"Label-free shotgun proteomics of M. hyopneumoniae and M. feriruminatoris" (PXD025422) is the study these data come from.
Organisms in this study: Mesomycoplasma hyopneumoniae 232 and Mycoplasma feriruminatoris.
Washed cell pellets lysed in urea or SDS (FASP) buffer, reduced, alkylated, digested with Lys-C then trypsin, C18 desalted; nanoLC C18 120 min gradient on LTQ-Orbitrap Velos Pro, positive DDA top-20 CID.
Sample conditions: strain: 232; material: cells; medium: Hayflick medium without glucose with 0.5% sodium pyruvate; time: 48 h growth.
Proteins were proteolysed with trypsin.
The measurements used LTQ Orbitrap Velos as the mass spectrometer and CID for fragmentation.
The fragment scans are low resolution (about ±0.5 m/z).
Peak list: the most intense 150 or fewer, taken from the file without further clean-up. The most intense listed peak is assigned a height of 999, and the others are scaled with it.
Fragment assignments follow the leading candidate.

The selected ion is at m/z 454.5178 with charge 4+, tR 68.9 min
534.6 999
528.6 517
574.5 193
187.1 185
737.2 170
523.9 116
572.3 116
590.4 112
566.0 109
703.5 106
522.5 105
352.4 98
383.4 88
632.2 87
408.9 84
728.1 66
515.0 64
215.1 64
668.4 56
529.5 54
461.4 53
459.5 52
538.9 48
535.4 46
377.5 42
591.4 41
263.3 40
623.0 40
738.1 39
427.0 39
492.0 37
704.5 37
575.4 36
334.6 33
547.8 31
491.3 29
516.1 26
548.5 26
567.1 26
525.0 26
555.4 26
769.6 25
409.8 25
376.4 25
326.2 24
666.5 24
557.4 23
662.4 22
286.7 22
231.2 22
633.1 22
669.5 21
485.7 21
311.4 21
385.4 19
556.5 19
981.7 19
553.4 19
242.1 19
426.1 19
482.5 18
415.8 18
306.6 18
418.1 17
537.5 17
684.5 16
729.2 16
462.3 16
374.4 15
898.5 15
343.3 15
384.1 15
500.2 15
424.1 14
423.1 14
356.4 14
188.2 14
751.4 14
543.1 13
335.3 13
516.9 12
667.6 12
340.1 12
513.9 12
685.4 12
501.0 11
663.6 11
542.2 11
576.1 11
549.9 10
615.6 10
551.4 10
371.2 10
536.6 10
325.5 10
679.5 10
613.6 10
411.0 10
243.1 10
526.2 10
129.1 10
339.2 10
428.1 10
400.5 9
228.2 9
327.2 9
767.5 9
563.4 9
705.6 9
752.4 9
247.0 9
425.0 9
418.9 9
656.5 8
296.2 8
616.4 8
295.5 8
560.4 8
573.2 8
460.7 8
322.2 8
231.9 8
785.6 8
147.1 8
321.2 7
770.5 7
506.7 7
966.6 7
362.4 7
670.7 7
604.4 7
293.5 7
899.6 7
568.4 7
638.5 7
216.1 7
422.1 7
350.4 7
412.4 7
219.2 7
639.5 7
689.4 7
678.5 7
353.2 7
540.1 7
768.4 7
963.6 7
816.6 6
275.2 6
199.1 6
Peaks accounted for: 534.6 y14+++, 528.6 y14-H2O+++, 574.5 y10++, 187.1 a2, 737.2 y13++, 523.9 y9++, 572.3 y5-H2O or y15+++, 590.4 y5, 703.5 y6, 352.4 y6++, 383.4 y10+++, 632.2 y11++, 408.9 y7++, 668.4 b6, 461.4 y4, 591.4 y5 iso1, 704.5 y6 iso1, 326.2 b3-NH3, 231.2 y4++, 669.5 b6 iso1, 462.3 y4 iso1
Assignment: TIKPLDTETIIESVKK
Conf.: 0.99
PTMs: none
Elemental formula: C81H143N19O27
Explained intensity: 57%
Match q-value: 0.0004
Protein: Pyruvate dehydrogenase (Lipoamide) e1-beta chain (pdhB, Q601D8)
Location: 247-262
Organism: Mesomycoplasma hyopneumoniae
Neutral mass: 1814.042 Da
Residues the ladder does not order: T1-I2, P4-L5, E8-T9, S13-K16